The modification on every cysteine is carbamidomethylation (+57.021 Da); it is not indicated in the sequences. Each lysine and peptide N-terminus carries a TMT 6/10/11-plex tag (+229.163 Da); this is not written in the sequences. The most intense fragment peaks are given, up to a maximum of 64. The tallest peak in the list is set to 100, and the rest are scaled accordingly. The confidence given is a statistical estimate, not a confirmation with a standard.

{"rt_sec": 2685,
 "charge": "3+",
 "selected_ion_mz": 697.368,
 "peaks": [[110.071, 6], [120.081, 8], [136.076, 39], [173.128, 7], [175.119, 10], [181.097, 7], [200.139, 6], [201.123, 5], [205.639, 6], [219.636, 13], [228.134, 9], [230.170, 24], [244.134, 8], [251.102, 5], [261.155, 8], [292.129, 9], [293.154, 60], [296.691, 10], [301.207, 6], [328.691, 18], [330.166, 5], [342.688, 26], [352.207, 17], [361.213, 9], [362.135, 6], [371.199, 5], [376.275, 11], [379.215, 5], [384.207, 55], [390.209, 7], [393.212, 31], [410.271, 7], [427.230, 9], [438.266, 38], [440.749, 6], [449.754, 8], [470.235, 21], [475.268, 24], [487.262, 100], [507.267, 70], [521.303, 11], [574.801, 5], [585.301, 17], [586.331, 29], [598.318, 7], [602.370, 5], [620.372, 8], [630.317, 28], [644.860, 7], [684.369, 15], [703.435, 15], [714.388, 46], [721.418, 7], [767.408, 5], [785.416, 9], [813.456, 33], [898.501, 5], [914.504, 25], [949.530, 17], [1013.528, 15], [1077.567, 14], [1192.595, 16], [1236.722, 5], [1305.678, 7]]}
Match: AHM(+15.99)VTLDYTVQVPGTGR - near certain
Modified residues: oxidation on M3 | Monoisotopic mass: 2089.0829 Da | Matched intensity: 81% | Backbone bonds with an ion: 14 of 16 | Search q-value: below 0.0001 | Protein's organism: Mus musculus
Peak assignments:
175.12: y1 +R
390.21: y4 +GTG
487.26: y5 +P
244.13: y5²⁺
586.33: y6 +V
714.39: y7 +Q
813.46: y8 +V
914.50: y9 +T
1077.57: y10 +Y
1192.60: y11 +D
1305.68: y12 +L
301.21: b1 +A
438.27: b2 +H
219.64: b2²⁺
585.30: b3 +M(+15.99)
293.15: b3²⁺
684.37: b4 +V
342.69: b4²⁺
785.42: b5 +T
393.21: b5²⁺
898.50: b6 +L
449.75: b6²⁺
1013.53: b7 +D
507.27: b7²⁺
470.24: y5-NH3
521.30: b3-CH4SO
620.37: b4-CH4SO
721.42: b5-CH4SO
767.41: b5-H2O
384.21: b5-H2O²⁺
440.75: b6-H2O²⁺
949.53: b7-CH4SO
630.32: b9-H2O²⁺
410.27: a2
173.13: VT-CO internal
200.14: VQ-CO internal
201.12: VT internal
228.13: VQ internal
330.17: TLD internal
110.07: immonium H
136.08: immonium Y
230.17: intact tag

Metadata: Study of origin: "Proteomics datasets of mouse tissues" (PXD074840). Sample organism: Mus musculus. Sample conditions: strain: C57BL/6N; sex: male and female mixed in TMT set. enzyme=trypsin. Acquisition: HCD on Orbitrap Exploris 240.